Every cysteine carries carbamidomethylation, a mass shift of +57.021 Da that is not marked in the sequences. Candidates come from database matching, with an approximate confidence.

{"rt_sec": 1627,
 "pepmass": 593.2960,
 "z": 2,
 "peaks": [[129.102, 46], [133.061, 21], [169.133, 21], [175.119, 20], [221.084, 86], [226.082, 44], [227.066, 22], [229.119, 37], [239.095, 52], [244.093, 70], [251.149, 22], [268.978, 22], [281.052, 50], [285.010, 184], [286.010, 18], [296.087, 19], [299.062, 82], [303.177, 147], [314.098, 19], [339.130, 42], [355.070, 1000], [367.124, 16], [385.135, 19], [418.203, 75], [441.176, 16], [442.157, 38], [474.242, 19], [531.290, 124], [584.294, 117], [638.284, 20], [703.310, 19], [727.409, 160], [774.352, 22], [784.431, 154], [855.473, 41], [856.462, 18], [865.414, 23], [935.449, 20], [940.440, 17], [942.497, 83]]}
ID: QDSAGPVLDGAR
Chance of being right: 99%
Close rivals: none
Chemical formula: C48H80N16O19; Organism: Homo sapiens; Measured neutral mass: 1184.577 Da; Order taken from the database: Q1-D2, P6-V7
Fragment annotation:
m/z 175.12: y1
m/z 303.18: y3
m/z 418.20: y4
m/z 531.29: y5
m/z 727.41: y7
m/z 784.43: y8
m/z 855.47: y9
m/z 942.50: y10
m/z 244.09: b2
m/z 940.44: b10
m/z 226.08: b2-H2O
m/z 227.07: b2-NH3
m/z 314.10: b3-NH3
m/z 385.14: b4-NH3
m/z 441.18: b5-H2O
m/z 442.16: b5-NH3
m/z 638.28: b7-NH3
m/z 865.41: b9-H2O
m/z 584.29: precursor-H2O²⁺

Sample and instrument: The sample analysed here came from Homo sapiens. Enzyme: trypsin. Acquired with HCD fragmentation.